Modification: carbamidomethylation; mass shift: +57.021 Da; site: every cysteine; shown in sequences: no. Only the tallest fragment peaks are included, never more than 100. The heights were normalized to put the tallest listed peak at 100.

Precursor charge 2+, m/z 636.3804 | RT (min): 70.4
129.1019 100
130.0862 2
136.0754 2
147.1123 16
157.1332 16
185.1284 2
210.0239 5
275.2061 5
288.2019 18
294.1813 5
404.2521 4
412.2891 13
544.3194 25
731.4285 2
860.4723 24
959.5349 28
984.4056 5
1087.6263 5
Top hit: ALKVEVLDEKK
Probability: 99%
Formula: C57H102N14O18
Calculated monoisotopic mass: 1270.7497 Da
Precursor error: -2.7 ppm
Intensity explained: 88%
Source protein: Probable cytosol aminopeptidase (pepA, Q88P73)
Taxon: Pseudomonas putida
Fragment ions:
y1-H2O: 129.1019
y1-NH3: 130.0862
y1: 147.1123
a2: 157.1332
b2: 185.1284
y2: 275.2061
y3: 404.2521
b4: 412.2891
y9++: 544.3194
y6: 731.4285
y7: 860.4723
y8: 959.5349
y9: 1087.6263

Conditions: Organism(s): Pseudomonas putida KT2440. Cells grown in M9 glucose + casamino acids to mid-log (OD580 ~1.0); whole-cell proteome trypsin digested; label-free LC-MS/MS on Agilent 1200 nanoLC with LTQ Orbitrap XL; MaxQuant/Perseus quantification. Recorded for this sample: strain: PaW85 (KT2440 isogenic); material: whole cells; genotype: rluA deletion; medium: M9 glucose + casamino acids; time: mid-log phase. Cleavage enzyme: trypsin. These spectra were measured on LTQ Orbitrap XL.